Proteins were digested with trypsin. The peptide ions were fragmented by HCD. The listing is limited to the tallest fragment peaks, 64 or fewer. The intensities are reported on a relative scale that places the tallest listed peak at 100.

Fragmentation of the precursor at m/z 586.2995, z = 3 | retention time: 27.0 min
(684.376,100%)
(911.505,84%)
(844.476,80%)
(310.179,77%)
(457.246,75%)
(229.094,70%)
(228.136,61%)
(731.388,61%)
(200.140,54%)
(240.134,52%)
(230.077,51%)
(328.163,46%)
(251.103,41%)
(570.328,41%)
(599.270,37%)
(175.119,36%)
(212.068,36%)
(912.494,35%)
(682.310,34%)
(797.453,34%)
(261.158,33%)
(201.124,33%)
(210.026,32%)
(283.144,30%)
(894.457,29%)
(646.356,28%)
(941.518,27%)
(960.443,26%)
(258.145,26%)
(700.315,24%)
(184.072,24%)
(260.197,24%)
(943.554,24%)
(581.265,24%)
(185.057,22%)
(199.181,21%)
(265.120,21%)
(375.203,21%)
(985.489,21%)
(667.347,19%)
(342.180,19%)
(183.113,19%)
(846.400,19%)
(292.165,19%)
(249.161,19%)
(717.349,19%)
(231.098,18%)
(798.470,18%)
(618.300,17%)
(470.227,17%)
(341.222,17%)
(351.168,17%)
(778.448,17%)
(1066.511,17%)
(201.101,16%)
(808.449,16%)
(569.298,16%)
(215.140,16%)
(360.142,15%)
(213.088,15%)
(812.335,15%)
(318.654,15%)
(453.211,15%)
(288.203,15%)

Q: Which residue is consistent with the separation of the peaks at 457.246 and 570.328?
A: The gap amounts to 113.082; the matching residue is leucine or isoleucine (L/I) at residue mass 113.084.

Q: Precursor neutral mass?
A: 1755.877 Da, the result of (m/z minus 1.00728) times 3.

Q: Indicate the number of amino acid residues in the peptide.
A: 14 amino acid residues.

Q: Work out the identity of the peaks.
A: 240.13: b2-H2O; 258.15: b2; 292.17: y2-H2O; 310.18: y2; 341.22: int. LNL; 342.18: int. NLN; 360.14: int. TEE; 375.20: int. NLF; 457.25: y3; 470.23: b4-H2O; 570.33: y4; 599.27: b5-H2O; 667.35: y5-NH3; 684.38: y5; 700.32: b6-H2O; 797.45: y6; 846.40: b7; 894.46: y7-NH3; 911.51: y7; 960.44: b8

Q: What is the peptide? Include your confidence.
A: EKTEETQNLNLFYK (99%)

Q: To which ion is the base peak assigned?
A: m/z 684.376 = y5; the last 5 residues (NLFYK), charge 1+.